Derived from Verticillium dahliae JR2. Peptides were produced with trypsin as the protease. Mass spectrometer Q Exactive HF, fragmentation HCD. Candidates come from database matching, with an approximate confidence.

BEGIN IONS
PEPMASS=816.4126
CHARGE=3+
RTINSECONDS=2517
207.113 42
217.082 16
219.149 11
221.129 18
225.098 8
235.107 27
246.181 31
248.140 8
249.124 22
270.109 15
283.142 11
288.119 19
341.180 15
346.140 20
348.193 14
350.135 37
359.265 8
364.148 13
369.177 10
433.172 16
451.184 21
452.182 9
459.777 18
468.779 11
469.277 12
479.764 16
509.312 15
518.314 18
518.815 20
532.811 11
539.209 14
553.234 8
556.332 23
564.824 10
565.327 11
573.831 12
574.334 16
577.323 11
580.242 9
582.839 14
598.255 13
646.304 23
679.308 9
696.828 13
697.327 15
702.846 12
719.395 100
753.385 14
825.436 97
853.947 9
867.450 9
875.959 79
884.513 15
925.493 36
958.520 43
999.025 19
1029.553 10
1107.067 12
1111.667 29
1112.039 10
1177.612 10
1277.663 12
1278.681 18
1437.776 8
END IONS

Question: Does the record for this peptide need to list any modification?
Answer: Yes. Modification list: deamidation on N9.

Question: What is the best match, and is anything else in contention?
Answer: YADTFVTPN(+0.98)GPGDARPTAQQIVK
Match probability: 98%

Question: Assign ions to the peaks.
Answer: y14²⁺ (719.40); y16²⁺ (825.44); y17²⁺ (875.96); a2 (207.11); b3 (350.14); y18²⁺ (925.49); y2 (246.18); y10 (1111.67); b2 (235.11); y10²⁺ (556.33); int(TF) (249.12); b4 (451.18); int(DTF-H2O) (346.14); int(ADT) (288.12); y19²⁺ (999.03); int(TF-CO) (221.13); int(DT) (217.08); b4-H2O (433.17); b6 (697.33); y8 (884.51); int(PN(+0.98)G) (270.11); int(TFV) (348.19); int(PN(+0.98)GPGD) (539.21); int(DTF) (364.15); b5 (598.26); int(QQIV) (469.28); y21²⁺ (1107.07); b5-H2O (580.24); y17-NH3²⁺ (867.45); b6-H2O (679.31); y14 (1437.78); y3 (359.27)